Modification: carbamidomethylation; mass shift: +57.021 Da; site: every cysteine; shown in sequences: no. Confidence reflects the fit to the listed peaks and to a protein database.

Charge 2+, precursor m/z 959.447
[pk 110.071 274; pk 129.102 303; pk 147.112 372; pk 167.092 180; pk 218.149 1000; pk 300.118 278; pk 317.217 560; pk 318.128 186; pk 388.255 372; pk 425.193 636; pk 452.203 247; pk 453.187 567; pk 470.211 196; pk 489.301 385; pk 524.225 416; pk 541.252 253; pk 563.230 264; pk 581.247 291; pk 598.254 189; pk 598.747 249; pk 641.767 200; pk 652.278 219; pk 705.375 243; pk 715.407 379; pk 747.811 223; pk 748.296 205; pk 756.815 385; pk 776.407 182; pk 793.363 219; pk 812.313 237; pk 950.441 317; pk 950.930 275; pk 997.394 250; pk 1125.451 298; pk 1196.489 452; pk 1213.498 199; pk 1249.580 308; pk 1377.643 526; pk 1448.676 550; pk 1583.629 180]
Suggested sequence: QFGHAGACANQASETAVAK
Reliability: 0.99
Alternatives: -
PTMs: only the fixed ones; Formula: C79H124N26O28S; Calculated monoisotopic mass: 1916.8799 Da; Backbone bonds with an ion: 11 of 18; Organism: Homo sapiens; Stretches of unproven order: Q1-G3, G6-A7, C8-Q11, S13-E14
Explained peaks: 147.112 = y(1), 218.149 = y(2), 317.217 = y(3), 388.255 = y(4), 489.301 = y(5), 705.375 = y(7), 776.407 = y(8), 1249.580 = y(12), 1377.643 = y(14), 1448.676 = y(15), 793.363 = y(16)^2, 470.211 = b(4), 541.252 = b(5), 1213.498 = b(12), 129.102 = y(1)-H2O, 452.203 = b(4)-H2O, 453.187 = b(4)-NH3, 524.225 = b(5)-NH3, 581.247 = b(6)-NH3, 652.278 = b(7)-NH3, 812.313 = b(8)-NH3, 997.394 = b(10)-NH3, 1125.451 = b(11)-NH3, 563.230 = b(11)-NH3^2, 1196.489 = b(12)-NH3, 598.254 = b(12)-H2O^2, 598.747 = b(12)-NH3^2, 641.767 = b(13)-H2O^2, 756.815 = b(15)-H2O^2, 950.441 = parent-H2O^2, 950.930 = parent-NH3^2, 300.118 = internal-SET-H2O, 318.128 = internal-SET, 110.071 = immonium H

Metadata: Derived from Homo sapiens. Sample details: clinical group: histologically normal; time: adult; material: B cells; extract: basic reversed-phase peptide fractionation; method: basic reversed-phase fractionation, LTQ Orbitrap Elite; fraction: 21. Fragmentation | HCD.